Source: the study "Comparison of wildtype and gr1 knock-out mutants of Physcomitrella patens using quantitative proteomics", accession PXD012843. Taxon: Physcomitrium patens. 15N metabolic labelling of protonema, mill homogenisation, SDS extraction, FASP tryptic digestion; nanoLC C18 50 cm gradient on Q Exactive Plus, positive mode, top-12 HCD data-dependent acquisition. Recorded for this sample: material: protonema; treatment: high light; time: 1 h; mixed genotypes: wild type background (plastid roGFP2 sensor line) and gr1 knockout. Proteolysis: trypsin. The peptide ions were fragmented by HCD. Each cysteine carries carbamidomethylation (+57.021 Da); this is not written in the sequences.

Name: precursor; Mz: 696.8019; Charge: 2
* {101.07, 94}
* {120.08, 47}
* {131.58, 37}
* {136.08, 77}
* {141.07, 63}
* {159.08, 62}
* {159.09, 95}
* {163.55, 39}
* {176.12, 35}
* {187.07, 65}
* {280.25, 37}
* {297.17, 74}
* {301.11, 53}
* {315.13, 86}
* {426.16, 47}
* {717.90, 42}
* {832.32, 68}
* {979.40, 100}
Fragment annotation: y(6) at 832.32; y(7) +F at 979.40; b(2) +GE at 187.07; b(3) +Q at 315.13; a(2) at 159.08; immonium Q at 101.07; immonium F at 120.08; immonium Y at 136.08
Possible sequences:
1) GEQVFYDYEDK | fairly high
Modified residues: none
Theoretical neutral mass: 1391.5881 Da
Precursor error: +0.8 ppm
Matched intensity: 53%
Bonds covered: 4 of 10
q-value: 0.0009
Protein: Serine hydroxymethyltransferase (LOC112289599, A0A2K1L9Z2)
Location: 316-326
Observed mass: 1391.589 Da
Stretches of unproven order: G1-E2, Y6-K11